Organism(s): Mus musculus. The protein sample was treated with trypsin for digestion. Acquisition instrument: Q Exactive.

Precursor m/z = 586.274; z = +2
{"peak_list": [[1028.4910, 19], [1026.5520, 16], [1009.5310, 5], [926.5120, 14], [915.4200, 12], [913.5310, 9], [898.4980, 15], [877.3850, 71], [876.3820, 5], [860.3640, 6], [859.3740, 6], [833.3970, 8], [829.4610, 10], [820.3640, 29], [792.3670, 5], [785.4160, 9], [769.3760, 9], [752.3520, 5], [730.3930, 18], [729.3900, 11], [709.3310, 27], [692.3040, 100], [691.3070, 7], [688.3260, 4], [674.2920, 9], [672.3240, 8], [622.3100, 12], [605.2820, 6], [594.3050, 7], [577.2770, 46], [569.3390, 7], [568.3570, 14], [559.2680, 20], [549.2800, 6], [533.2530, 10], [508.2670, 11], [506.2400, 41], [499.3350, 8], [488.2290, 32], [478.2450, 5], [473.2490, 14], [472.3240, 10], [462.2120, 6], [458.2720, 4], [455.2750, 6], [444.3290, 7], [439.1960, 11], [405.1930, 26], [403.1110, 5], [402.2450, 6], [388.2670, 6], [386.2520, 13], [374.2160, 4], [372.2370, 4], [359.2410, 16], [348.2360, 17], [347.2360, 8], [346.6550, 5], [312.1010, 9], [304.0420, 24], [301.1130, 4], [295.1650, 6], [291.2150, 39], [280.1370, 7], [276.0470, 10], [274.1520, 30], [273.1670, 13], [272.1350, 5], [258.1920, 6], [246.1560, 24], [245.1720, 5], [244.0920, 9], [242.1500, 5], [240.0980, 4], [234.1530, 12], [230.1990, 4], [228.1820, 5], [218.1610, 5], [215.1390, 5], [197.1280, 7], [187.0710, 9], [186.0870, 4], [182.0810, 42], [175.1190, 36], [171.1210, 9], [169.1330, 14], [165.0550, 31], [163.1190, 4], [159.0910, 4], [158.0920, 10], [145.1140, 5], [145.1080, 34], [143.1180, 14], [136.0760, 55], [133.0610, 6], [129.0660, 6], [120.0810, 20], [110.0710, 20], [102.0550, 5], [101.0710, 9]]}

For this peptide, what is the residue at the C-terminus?
Tyrosine (Y).

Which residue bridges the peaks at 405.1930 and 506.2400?
Difference 101.0470, in line with threonine (T) (residue mass 101.0477).

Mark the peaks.
mz,ion
101.07,immonium Q
102.06,immonium E
136.08,immonium Y
145.11,whole tag
182.08,y1+
246.16,a1+
274.15,b1+
295.17,y2+
301.11,int DQG
405.19,b2+
478.25,a3+
488.23,b3-H2O+
506.24,b3+
549.28,a4+
559.27,b4-H2O+
577.28,b4+
674.29,b5-H2O+
692.30,b5+
792.37,a6+
820.36,b6+
859.37,b7-H2O+
860.36,b7-NH3+
877.39,b7+

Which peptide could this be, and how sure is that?
1. [+144.1021]-EMTADQGLY - very high, 99%

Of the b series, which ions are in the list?
b1, b2, b3, b4, b5, b6 and b7.

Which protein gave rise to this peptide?
Epididymal-specific lipocalin-8 (Lcn8, Q924P3), residues 150 to 158.

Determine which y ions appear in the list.
y1 and y2.

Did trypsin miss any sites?
No missed sites.